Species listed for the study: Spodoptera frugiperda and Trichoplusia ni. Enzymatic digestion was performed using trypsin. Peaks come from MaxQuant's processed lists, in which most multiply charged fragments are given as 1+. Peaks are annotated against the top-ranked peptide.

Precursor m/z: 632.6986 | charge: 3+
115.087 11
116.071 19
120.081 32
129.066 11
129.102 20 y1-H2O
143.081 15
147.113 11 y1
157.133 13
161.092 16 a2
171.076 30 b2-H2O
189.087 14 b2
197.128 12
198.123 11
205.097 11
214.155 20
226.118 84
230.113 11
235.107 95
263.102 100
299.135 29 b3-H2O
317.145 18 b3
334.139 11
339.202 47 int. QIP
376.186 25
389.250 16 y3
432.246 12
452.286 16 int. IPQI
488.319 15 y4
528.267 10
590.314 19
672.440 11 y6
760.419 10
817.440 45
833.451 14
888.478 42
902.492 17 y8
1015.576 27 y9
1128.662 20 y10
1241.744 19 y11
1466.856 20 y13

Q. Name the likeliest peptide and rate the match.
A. STQIPQIILDDAIVNKK
Estimated confidence: 99%